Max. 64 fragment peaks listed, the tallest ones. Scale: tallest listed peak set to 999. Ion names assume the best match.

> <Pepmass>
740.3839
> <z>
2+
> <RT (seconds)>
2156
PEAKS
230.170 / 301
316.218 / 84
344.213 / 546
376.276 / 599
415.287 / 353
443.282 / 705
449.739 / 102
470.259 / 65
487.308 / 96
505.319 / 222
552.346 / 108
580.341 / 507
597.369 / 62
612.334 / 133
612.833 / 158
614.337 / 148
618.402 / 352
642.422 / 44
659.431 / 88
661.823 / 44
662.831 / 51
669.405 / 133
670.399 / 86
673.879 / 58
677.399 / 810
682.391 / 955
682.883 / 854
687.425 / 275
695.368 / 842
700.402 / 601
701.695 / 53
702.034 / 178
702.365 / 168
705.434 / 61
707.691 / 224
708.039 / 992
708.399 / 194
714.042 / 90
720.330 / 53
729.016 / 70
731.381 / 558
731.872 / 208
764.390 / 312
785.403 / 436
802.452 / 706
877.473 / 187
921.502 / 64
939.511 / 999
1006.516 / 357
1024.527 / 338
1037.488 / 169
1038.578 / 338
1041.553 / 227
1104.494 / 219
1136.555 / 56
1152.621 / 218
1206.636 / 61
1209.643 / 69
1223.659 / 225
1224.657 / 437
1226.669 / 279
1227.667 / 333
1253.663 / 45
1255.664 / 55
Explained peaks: 376.28 y1; 505.32 y2; 618.40 y3; 785.40 y4; 1037.49 y6; 1136.56 y7; 344.21 b1; 443.28 b2; 580.34 b3; 695.37 b4; 1104.49 b7; 487.31 y2-H2O; 687.43 y4-H3PO4; 802.45 y5-H3PO4; 939.51 y6-H3PO4; 470.26 y6-H3PO4++; 1038.58 y7-H3PO4; 764.39 b5-H3PO4; 877.47 b6-H3PO4; 1006.52 b7-H3PO4; 316.22 a1; 415.29 a2; 552.35 a3; 731.38 prec-H2O++; 731.87 prec-NH3++; 230.17 cleaved tag
Putative peptide: [TMT6plex]-NVHDS[Phospho]IEK[TMT6plex], confident
Precursor mass error: -0.2 ppm
Explained intensity: 52%
Cleavages seen: 7 of 7
Source protein: Ankyrin-repeat protein, putative (PF3D7_0627100, C6KTA7)
Organism: Plasmodium falciparum
Residues the ladder does not order: none

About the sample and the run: Taxonomy: Plasmodium falciparum 3D7. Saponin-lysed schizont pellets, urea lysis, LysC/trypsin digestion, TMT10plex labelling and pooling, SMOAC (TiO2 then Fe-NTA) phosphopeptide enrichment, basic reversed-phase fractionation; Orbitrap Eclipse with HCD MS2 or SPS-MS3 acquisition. Recorded for this sample: strain: 3D7 DiCre PP7-HA:loxP; material: schizonts (saponin-lysed parasite pellet); medium: RPMI 1640 with Albumax II in human erythrocytes; extract: SMOAC phosphopeptide enrichment, basic reversed-phase fractionation; tmt channels: vehicle (DMSO) vs rapamycin-induced PP7 disruption, 5 each; fraction: fraction 4. Cleavage enzyme: trypsin. Instrument and fragmentation method: Orbitrap Eclipse, CID.